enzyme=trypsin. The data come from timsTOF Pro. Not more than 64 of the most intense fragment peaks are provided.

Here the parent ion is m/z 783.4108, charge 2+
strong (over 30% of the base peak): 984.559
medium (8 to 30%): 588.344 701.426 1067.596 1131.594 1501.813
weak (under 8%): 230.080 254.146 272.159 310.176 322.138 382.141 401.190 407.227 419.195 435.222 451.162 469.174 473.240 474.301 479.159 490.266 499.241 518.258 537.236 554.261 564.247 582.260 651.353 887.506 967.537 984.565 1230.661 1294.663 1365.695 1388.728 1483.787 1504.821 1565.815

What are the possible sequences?
LSAYM[+15.9949]PWINSVLR, 0.99

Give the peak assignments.
254.146 [b3-H2O]; 272.159 [b3]; 322.138 [internal SAY]; 382.141 [internal AYM[+15.9949]]; 407.227 [a4]; 435.222 [b4]; 469.174 [internal SAYM[+15.9949]]; 474.301 [y4]; 518.258 [b5-CH4SO]; 554.261 [a5]; 564.247 [b5-H2O]; 582.260 [b5]; 588.344 [y5]; 701.426 [y6]; 887.506 [y7]; 967.537 [y8-NH3]; 984.565 [y8]; 1067.596 [y9-CH4SO]; 1131.594 [y9]; 1230.661 [y10-CH4SO]; 1294.663 [y10]; 1365.695 [y11]; 1388.728 [y12-CH4SO]; 1565.815 [precursor]

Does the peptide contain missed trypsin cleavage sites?
Zero missed sites.

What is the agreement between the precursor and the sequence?
We calculate m/z 783.4109, so the error is -0.1 ppm.

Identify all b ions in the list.
b3, b4 and b5.